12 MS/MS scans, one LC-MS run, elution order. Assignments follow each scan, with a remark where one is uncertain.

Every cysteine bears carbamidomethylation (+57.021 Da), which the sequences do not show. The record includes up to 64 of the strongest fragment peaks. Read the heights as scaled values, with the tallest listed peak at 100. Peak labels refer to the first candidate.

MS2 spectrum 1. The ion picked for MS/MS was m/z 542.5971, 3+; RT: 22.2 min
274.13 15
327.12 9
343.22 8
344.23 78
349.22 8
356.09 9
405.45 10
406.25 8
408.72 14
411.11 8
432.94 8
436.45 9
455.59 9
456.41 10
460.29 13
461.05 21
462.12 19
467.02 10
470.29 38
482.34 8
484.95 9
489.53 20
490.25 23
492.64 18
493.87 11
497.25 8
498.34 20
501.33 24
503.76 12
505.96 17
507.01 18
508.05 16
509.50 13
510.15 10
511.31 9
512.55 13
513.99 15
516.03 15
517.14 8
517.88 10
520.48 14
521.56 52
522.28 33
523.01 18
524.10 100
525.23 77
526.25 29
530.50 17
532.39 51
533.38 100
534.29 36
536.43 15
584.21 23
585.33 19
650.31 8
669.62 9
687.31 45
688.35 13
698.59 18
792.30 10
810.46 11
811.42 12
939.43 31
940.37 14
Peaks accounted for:
m/z 327.12: b3
m/z 344.23: y6^2+
m/z 408.72: y7^2+
m/z 456.41: b4
m/z 470.29: b8^2+
m/z 521.56: y9^2+
m/z 584.21: b5
m/z 650.31: y11^2+
m/z 687.31: y6
m/z 688.35: y6 isotope
m/z 810.46: b7
m/z 939.43: b8
m/z 940.37: b8 isotope
Proposed sequence: KVVEQPEEPQDN[+0.9840]GR
Confidence: more likely than not, 70%

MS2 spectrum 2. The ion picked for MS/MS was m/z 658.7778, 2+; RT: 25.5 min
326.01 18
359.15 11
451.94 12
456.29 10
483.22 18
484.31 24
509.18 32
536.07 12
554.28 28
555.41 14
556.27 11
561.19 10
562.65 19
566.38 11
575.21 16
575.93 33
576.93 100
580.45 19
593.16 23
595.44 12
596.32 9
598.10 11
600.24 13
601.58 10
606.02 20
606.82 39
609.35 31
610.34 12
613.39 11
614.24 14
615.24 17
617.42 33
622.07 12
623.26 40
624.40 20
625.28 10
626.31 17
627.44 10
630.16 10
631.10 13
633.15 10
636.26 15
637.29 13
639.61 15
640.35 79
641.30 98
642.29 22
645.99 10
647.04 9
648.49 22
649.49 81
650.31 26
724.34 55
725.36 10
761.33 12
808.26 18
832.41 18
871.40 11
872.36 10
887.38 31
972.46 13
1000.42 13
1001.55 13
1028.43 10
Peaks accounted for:
m/z 509.18: y5
m/z 575.21: b6-18
m/z 580.45: y6
m/z 593.16: b6
m/z 649.49: p-18^2+
m/z 724.34: y8
m/z 725.36: y8 isotope
m/z 808.26: b9
m/z 887.38: y9
m/z 1028.43: b11
Proposed sequence: GGGEEYGSAGYGGR
Confidence: almost certain, 99%

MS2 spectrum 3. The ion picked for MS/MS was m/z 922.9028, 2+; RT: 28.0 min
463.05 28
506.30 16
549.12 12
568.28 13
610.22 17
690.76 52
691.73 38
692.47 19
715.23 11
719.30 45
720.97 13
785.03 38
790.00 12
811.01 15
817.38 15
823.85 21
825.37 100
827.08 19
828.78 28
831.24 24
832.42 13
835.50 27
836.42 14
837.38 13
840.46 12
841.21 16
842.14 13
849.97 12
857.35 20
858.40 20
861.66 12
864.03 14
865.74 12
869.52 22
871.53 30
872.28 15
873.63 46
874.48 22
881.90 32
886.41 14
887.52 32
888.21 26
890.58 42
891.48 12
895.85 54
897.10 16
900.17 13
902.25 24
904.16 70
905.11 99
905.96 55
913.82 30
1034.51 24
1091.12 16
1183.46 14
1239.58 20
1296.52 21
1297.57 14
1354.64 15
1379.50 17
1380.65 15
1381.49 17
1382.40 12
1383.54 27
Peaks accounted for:
m/z 549.12: y4
m/z 719.30: b10
m/z 817.38: y8-18
m/z 835.50: y8
m/z 836.42: y8 isotope
m/z 913.82: p-18^2+
m/z 1183.46: y12
m/z 1296.52: b17
m/z 1354.64: y15
Proposed sequence: TSSSGAGGGGGFSGGGN[+0.9840]NM[+15.9949]LR
Confidence: less likely, 30%
Close rivals: TSSSGAGGGGGFSGGGNNM[+15.9949]LR isolated at M+1 (less likely, 15%)

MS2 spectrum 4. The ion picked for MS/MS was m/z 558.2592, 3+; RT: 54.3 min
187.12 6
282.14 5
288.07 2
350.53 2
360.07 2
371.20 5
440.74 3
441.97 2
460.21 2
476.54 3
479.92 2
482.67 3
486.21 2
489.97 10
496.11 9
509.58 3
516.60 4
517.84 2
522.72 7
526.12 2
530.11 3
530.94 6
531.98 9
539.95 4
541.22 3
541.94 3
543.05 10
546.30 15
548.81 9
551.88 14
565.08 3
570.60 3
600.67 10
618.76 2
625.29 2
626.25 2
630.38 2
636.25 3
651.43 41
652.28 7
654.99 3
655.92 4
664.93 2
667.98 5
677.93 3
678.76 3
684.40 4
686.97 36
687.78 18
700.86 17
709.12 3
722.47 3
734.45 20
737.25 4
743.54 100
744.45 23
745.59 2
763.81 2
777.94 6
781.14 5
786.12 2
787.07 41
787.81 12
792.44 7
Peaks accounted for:
m/z 187.12: b2
m/z 282.14: b3-18
m/z 371.20: b4
m/z 496.11: y12^3+
m/z 530.11: y4
m/z 543.05: y8^2+
m/z 551.88: p-18^3+
m/z 600.67: y9^2+
m/z 651.43: y10^2+
m/z 686.97: y11^2+
m/z 734.45: b7
m/z 743.54: y12^2+
m/z 787.07: y13^2+
Proposed sequence: VSLATDFMYNHMSR isolated at M+1
Confidence: almost certain, 99%

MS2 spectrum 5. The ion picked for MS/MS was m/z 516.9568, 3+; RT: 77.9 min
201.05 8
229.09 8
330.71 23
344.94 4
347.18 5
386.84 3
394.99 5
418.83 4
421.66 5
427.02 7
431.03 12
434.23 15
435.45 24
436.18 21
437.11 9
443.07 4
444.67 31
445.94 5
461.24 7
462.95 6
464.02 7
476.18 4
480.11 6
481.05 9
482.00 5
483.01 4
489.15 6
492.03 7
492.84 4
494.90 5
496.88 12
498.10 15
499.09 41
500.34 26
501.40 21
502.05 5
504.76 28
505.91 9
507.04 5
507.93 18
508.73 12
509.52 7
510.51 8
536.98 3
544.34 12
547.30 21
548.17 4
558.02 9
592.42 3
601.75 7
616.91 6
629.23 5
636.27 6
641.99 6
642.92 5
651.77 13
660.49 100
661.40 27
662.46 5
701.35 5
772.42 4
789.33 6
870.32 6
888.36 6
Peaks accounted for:
m/z 201.05: a2
m/z 229.09: b2
m/z 330.71: y6^2+
m/z 347.18: y3
m/z 431.03: y8^2+
m/z 434.23: y4
m/z 444.67: b9^2+
m/z 498.10: b5-18
m/z 507.93: y10-18^2+
m/z 547.30: y5
m/z 548.17: y5 isotope
m/z 558.02: b11^2+
m/z 616.91: y12^2+
m/z 660.49: y6 or y13^2+
m/z 789.33: b8
m/z 888.36: b9
Proposed sequence: DLSSIGDTVIISVTK isolated at M+1
Confidence: almost certain, 99%

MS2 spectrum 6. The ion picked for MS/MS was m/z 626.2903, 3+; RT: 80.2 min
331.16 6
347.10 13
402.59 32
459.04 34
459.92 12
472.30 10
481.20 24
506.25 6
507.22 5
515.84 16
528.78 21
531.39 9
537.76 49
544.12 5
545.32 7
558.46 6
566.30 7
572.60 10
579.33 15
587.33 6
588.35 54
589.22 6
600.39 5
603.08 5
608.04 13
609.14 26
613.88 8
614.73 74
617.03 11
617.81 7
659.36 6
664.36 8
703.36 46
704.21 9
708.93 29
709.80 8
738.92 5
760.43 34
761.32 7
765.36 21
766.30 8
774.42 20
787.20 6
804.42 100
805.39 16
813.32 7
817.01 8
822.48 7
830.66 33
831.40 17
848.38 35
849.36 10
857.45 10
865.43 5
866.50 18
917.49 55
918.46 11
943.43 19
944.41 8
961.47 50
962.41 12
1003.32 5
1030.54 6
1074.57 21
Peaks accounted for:
m/z 347.10: y3
m/z 531.39: y5
m/z 545.32: y10^2+
m/z 600.39: b10-18^2+
m/z 609.14: b10^2+
m/z 659.36: y6
m/z 664.36: b11-18^2+
m/z 708.93: b12^2+
m/z 760.43: y7
m/z 761.32: y7 isotope
m/z 765.36: b13^2+
m/z 787.20: b6
m/z 822.48: y14^2+
m/z 865.43: b15^2+
m/z 1003.32: b8
Proposed sequence: TMEMMYTDITQALEAK isolated at M+1
Confidence: highly likely, 90%

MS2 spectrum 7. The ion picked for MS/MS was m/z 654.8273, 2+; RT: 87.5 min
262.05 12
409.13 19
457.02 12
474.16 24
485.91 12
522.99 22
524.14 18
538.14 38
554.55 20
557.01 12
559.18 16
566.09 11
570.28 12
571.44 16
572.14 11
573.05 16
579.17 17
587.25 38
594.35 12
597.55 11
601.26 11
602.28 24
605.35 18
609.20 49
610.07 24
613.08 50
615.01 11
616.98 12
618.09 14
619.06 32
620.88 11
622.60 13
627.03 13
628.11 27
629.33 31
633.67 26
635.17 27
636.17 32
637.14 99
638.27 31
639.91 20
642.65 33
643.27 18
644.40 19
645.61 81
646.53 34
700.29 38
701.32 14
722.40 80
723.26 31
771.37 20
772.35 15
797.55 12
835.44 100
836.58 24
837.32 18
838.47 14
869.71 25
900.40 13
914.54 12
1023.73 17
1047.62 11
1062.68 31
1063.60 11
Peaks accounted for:
m/z 262.05: y2
m/z 409.13: y3
m/z 457.02: b4-17
m/z 474.16: b4
m/z 538.14: y4
m/z 570.28: b5-17
m/z 587.25: b5
m/z 597.55: y10^2+
m/z 609.20: y5
m/z 610.07: y5 isotope
m/z 645.61: p-18^2+
m/z 700.29: b6
m/z 701.32: b6 isotope
m/z 722.40: y6
m/z 723.26: y6 isotope
m/z 771.37: b7
m/z 835.44: y7
m/z 836.58: y7 isotope
m/z 900.40: b8
m/z 1047.62: b9
m/z 1062.68: y9
m/z 1063.60: y9 isotope
Proposed sequence: N[+0.9840]MNLLLAEFDK
Confidence: more likely than not, 65%
Close rivals: NMN[+0.9840]LLLAEFDK (less likely, 30%)

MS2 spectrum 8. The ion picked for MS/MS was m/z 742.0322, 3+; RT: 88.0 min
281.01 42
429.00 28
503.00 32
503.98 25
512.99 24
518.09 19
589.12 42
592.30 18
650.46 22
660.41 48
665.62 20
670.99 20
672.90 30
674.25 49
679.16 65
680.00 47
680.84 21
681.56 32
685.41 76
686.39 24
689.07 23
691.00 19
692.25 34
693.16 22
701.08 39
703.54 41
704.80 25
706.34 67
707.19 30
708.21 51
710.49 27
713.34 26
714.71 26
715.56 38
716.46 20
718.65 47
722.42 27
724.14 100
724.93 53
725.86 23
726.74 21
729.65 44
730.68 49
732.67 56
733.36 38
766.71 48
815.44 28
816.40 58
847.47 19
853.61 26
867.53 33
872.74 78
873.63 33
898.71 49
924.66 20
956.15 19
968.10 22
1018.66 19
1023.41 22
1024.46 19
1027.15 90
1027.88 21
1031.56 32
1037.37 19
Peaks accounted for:
m/z 518.09: y4
m/z 589.12: y5
m/z 650.46: y11^2+
m/z 722.42: b7-18
m/z 853.61: b16^2+ or b8
m/z 924.66: b9
m/z 1023.41: y9
m/z 1027.15: y18^2+
m/z 1037.37: b10
Proposed sequence: AVPEDLDLALYGFTEADLDR isolated at M+1
Confidence: about even, 60%

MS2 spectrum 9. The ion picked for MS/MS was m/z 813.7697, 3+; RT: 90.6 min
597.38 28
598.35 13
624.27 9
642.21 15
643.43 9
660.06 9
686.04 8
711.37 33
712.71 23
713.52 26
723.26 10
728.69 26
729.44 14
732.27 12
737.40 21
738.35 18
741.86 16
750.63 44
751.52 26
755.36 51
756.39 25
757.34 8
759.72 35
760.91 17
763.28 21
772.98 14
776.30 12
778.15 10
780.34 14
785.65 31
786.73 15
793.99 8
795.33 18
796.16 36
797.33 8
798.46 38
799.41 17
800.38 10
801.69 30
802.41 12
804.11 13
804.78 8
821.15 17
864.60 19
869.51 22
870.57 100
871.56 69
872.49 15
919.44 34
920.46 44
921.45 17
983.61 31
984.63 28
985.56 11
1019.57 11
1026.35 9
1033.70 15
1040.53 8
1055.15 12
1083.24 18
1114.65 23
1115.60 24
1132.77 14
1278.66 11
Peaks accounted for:
m/z 597.38: y5
m/z 598.35: y5 isotope
m/z 711.37: y6
m/z 723.26: b8
m/z 785.65: b16^2+
m/z 798.46: y7
m/z 799.41: y7 isotope
m/z 821.15: b17^2+
m/z 864.60: b18^2+
m/z 869.51: y8
m/z 1083.24: b22^2+
m/z 1132.77: b23^2+
Proposed sequence: AGATSTYASTDFILGLASNPLLVR isolated at M+1
Confidence: highly likely, 90%

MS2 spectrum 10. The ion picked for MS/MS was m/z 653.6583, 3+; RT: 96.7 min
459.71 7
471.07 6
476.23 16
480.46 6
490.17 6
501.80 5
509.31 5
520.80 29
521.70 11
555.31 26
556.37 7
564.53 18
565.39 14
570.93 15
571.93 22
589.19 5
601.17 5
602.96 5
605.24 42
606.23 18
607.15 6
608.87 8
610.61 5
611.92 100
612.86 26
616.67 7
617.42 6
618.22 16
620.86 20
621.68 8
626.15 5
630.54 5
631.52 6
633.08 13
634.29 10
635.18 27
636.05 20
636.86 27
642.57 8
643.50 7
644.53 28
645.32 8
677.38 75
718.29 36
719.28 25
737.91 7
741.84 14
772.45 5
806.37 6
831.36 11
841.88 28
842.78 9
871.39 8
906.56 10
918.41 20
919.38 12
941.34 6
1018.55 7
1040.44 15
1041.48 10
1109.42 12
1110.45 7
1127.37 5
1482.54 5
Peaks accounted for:
m/z 459.71: y8^2+
m/z 471.07: b9^2+
m/z 476.23: y4
m/z 509.31: y9^2+
m/z 520.80: b10^2+
m/z 555.31: b11-18^2+
m/z 564.53: b11^2+
m/z 605.24: y5
m/z 606.23: y5 isotope
m/z 611.92: b12-18^2+
m/z 620.86: b12^2+
m/z 677.38: b13^2+
m/z 718.29: y6
m/z 741.84: b14^2+
m/z 806.37: b15^2+
m/z 831.36: y7
m/z 841.88: b16^2+
m/z 906.56: b17^2+
m/z 918.41: y8
m/z 919.38: y8 isotope
m/z 941.34: b9
m/z 1040.44: b10
m/z 1041.48: b10 isotope
m/z 1109.42: b11-18
m/z 1127.37: b11
m/z 1482.54: b14
Proposed sequence: DPQEAAESLVSLLEEAEK isolated at M+1
Confidence: almost certain, 99%

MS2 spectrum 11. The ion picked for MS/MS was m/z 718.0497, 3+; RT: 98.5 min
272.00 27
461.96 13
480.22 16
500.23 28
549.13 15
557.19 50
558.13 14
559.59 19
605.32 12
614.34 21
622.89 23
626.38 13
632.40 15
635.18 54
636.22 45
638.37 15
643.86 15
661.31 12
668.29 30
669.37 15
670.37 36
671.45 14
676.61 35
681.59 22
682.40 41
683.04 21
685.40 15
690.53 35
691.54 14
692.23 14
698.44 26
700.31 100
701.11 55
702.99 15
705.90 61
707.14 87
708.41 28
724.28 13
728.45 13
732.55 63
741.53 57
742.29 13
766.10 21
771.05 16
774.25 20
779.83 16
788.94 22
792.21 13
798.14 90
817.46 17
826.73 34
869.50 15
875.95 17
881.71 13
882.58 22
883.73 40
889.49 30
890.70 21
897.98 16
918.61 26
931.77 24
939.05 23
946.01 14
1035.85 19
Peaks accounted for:
m/z 272.00: y2
m/z 500.23: y4
m/z 549.13: b9^2+
m/z 557.19: y5
m/z 558.13: y5 isotope
m/z 605.32: b5
m/z 670.37: y6
m/z 671.45: y6 isotope
m/z 692.23: b6
m/z 732.55: b13-18^2+
m/z 741.53: b13^2+
m/z 798.14: b14^2+
m/z 826.73: b15^2+
Proposed sequence: LYTNISFEELGTLLGIDPR isolated at M+1
Confidence: more likely than not, 80%

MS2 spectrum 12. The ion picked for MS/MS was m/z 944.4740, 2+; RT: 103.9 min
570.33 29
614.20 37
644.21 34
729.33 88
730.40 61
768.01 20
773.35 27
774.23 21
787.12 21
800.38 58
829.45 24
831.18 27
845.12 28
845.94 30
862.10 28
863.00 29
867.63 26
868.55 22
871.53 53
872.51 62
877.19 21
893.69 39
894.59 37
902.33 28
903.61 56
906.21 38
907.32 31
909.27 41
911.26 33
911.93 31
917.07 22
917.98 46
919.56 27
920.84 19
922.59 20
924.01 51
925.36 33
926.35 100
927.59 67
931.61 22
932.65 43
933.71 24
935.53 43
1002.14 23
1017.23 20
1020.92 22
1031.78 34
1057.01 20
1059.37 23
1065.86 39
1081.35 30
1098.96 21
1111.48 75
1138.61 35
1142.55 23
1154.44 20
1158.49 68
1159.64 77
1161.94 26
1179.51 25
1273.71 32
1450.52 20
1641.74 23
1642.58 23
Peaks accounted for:
m/z 570.33: b5
m/z 614.20: y6
m/z 729.33: y7
m/z 773.35: y15^2+
m/z 800.38: y8
m/z 871.53: y9
m/z 1158.49: b11
m/z 1641.74: b16
m/z 1642.58: b16 isotope
Proposed sequence: DLLDILM[+15.9949]DAAADPAAEVK isolated at M+1
Confidence: highly likely, 85%

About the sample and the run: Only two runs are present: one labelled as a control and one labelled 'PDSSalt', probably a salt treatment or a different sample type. Digested with trypsin. Ions fragmented via CID. Fragment m/z values are accurate only to about 0.5.